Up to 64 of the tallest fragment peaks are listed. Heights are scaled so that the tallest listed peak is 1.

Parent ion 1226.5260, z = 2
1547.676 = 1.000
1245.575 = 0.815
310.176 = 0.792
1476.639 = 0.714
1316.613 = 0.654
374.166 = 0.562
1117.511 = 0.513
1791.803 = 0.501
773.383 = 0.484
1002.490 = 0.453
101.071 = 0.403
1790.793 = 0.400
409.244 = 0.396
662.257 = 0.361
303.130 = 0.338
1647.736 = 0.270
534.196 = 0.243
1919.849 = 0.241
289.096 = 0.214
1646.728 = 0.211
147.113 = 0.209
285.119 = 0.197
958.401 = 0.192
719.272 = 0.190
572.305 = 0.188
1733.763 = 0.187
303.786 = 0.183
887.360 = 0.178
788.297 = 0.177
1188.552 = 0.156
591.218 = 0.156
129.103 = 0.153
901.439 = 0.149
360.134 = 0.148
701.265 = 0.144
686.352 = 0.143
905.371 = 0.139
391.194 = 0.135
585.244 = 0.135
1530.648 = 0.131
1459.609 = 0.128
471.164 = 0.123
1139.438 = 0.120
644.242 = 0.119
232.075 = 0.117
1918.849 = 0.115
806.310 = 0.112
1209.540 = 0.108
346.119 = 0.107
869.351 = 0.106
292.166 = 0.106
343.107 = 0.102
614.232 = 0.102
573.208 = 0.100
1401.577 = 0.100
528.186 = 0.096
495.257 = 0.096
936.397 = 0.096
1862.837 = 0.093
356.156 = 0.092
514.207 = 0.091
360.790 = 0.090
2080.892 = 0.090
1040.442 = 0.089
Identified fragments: {"147.113": "y1 +K", "310.176": "y2 +Y", "409.244": "y3 +V", "572.305": "y4 +Y", "686.352": "y5 +N", "773.383": "y6 +S", "901.439": "y7 +Q", "1002.490": "y8 +T", "1117.511": "y9 +D", "1188.552": "y10 +A", "1245.575": "y11 +G", "1316.613": "y12 +A", "1476.639": "y13 +C[Carbamidomethyl]", "1547.676": "y14 +A", "1646.728": "y15 +V", "1733.763": "y16 +S", "1790.793": "y17 +G", "1918.849": "y19 +GA", "303.130": "b3 +SSQ", "374.166": "b4 +A", "534.196": "b5 +C[Carbamidomethyl]", "591.218": "b6 +G", "662.257": "b7 +A", "719.272": "b8 +G", "806.310": "b9 +S", "905.371": "b10 +V", "129.103": "y1-H2O", "292.166": "y2-H2O", "1459.609": "y13-NH3", "1530.648": "y14-NH3", "285.119": "b3-H2O", "356.156": "b4-H2O", "573.208": "b6-H2O", "644.242": "b7-H2O", "701.265": "b8-H2O", "788.297": "b9-H2O", "887.360": "b10-H2O", "958.401": "b11-H2O", "232.075": "int(AC[Carbamidomethyl])", "289.096": "int(AC[Carbamidomethyl]G)", "346.119": "int(C[Carbamidomethyl]GAG)", "360.134": "int(QAC[Carbamidomethyl])", "101.071": "Q immonium", "1647.736": "y15 iso1", "1791.803": "y17 iso1", "1919.849": "y19 iso1"}
Possible peptides:
1. SSQAC[Carbamidomethyl]GAGSVAC[Carbamidomethyl]AGADTQSNYVYK [firm, 99%]
Theoretical neutral mass: 2451.0431 Da
Mass error: -2.3 ppm
Matched intensity: 87%
Bond coverage: 21 of 23
From protein: Uncharacterized protein LOC116288607 (LOC116288607, A0A6P8HF99)
Position in protein: 383-406
Measured neutral mass: 2451.037 Da
Residues the ladder does not order: S1-Q3

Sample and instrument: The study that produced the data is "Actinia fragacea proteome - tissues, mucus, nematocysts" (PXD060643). Species sampled: Actinia fragacea. Sample conditions: extract: SDT buffer protein extract, trypsin digest. Digestion of the proteins employed trypsin. The fragmentation method was HCD, and the measurements were made on Q Exactive HF.